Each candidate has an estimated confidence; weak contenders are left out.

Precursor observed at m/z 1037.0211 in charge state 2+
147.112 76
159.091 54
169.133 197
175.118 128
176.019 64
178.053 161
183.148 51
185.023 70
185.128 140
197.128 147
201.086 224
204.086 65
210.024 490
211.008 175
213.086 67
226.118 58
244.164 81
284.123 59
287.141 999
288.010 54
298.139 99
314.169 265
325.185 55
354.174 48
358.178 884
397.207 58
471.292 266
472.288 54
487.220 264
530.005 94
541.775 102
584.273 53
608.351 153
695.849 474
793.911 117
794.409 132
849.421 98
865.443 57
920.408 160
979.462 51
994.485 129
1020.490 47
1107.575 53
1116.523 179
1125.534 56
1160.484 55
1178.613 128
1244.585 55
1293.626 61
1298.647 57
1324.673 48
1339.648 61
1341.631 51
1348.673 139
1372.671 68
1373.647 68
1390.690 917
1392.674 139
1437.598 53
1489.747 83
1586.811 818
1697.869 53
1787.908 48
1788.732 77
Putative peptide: [Acetyl]-MLAEPVPDALEQEHPGAVK - high
Mods: acetylation on the N-terminus
Elemental formula: C91H145N23O30S
Mass error: +1.4 ppm
Explained intensity: 71%
Bonds covered: 13 of 18
From protein: Zinc finger and SCAN domain-containing protein 10 (Zscan10, Q3URR7)
Protein positions: 1-19
Ions assigned: 287.141 [b_2], 1390.690 [y_13], 358.178 [b_3], 1586.811 [y_15], 695.849 [y_13 2+], 471.292 [y_5], 314.169 [int. LAE], 487.220 [b_4], 201.086 [int. AE], 169.133 [int. PV-CO], 608.351 [y_6], 197.128 [int. PV], 185.128 [int. LA], 794.409 [y_15 2+ isotope], 994.485 [y_9], 1178.613 [y_11], 793.911 [y_15 2+], 298.139 [int. AEP], 849.421 [y_16-H2O 2+], 1489.747 [y_14], 147.112 [y_1], 1372.671 [y_13-H2O], 213.086 [int. PD], 1293.626 [y_12], 284.123 [int. PDA], 226.118 [int. PGA], 397.207 [int. AEPV], 865.443 [y_8], 325.185 [int. PGAV], 472.288 [y_5 isotope], 1107.575 [y_10], 584.273 [b_5]

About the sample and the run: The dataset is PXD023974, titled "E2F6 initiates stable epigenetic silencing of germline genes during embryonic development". The biological material was derived from Mus musculus. Sample conditions: strain: E14TG2a embryonic stem cells; material: nuclear extract; genotype: control (no tagged E2F6); treatment: anti-HA immunoprecipitation. What were the spectra measured on? Q Exactive Plus.